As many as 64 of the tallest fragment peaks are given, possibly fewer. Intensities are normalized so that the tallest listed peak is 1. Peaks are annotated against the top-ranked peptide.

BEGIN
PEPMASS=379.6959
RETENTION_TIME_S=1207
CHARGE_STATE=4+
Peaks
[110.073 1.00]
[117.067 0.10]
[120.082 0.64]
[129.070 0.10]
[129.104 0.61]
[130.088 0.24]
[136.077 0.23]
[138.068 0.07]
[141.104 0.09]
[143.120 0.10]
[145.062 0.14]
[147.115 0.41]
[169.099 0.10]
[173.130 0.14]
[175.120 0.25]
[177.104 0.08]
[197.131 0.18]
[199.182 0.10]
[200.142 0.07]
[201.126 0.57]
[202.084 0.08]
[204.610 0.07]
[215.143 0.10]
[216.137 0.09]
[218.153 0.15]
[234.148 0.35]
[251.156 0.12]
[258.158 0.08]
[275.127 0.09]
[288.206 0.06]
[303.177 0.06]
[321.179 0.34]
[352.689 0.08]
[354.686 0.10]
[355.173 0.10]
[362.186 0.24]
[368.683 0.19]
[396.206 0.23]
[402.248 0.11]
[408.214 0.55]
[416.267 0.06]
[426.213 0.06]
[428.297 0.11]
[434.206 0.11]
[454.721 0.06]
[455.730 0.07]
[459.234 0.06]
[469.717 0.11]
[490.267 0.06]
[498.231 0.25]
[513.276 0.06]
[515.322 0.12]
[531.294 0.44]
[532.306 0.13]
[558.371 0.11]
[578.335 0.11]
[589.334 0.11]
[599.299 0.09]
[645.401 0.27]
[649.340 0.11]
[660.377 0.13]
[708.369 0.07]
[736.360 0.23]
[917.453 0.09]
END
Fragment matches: Imm-H = 110.073, a2 = 117.067, Imm-F = 120.082, y1-H2O = 129.104, y1-NH3 = 130.088, b2 = 145.062, y1 = 147.115, int. LS-CO = 173.130, int. LS = 201.126, b3 = 202.084, y4²⁺ = 204.610, y2-H2O = 216.137, y2 = 234.148, int. HH = 275.127, y3 = 321.179, b7²⁺ = 368.683, y4 = 408.214, b8²⁺ = 434.206, y9²⁺ = 459.234, b9²⁺ = 469.717, b10²⁺ = 498.231, b6 = 599.299, y12-NH3²⁺ = 649.340, a7 = 708.369, b7 = 736.360, y9 = 917.453
Call: SGGFLHHMAGLSSSK (0.99)
Molecular formula: C65H102N20O20S; Monoisotopic mass: 1514.7300 Da; Mass error: +16.1 ppm; Matched intensity: 59%; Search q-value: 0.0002; Species: Homo sapiens; Specificity: one end was not made by the enzyme; Stretches of unproven order: S1-G2, F4-H6

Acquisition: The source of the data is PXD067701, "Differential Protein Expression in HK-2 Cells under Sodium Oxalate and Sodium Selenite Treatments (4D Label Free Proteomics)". The sample was sourced from Homo sapiens. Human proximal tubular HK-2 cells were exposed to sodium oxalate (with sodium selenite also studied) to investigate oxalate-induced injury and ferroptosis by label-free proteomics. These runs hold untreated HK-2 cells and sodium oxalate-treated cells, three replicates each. Sample details: strain: HK-2; material: cells; treatment: sodium oxalate. Protein digestion was performed with trypsin. The instrument was Q Exactive, and the fragmentation method was HCD.